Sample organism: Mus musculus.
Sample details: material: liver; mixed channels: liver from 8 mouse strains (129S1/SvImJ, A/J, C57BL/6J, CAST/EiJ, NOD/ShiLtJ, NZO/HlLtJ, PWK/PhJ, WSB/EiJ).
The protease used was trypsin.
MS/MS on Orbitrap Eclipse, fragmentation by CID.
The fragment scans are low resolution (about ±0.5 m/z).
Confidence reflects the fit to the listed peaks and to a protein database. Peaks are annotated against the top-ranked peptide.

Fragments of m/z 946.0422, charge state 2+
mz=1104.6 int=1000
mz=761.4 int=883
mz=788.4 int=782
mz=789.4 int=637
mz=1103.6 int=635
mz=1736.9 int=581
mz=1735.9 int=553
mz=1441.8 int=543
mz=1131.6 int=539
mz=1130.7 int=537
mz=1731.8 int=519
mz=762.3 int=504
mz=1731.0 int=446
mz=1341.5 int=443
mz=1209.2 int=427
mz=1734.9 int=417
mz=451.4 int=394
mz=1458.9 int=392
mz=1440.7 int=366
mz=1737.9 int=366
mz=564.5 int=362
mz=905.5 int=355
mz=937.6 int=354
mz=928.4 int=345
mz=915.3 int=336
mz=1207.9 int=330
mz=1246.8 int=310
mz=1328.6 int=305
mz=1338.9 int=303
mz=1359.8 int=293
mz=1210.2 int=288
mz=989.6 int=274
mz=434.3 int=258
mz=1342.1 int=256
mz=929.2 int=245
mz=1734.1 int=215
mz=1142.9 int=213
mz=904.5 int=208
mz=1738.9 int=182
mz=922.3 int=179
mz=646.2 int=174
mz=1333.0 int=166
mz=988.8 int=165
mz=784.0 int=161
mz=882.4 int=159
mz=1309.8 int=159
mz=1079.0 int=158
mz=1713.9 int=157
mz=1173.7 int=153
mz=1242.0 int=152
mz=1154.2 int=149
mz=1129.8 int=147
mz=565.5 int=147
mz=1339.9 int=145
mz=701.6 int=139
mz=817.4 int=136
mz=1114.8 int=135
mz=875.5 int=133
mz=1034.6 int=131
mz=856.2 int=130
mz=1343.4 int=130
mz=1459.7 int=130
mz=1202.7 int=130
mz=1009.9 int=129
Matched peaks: 451.4 = y_1 | 564.5 = y_2 | 701.6 = y_3 | 788.4 = y_4 | 1130.7 = y_7 | 434.3 = b_1 | 646.2 = b_3 | 761.4 = b_4 | 875.5 = b_5 | 988.8 = b_6 | 1103.6 = b_7 | 1440.7 = b_10 | 1173.7 = b_8-NH3 | 1309.8 = b_9-H2O | 565.5 = y_2 13C | 762.3 = b_4 13C
Proposed peptides:
1. [TMTpro]-EVLDNLDSHLK[TMTpro] | secure
Modified residues: a TMTpro tag on the N-terminus and a TMTpro tag on K11; Chemical formula: C71[13C]14H141N17[15N]4O26; Calculated mass: 1890.0708 Da; Matched intensity: 29%; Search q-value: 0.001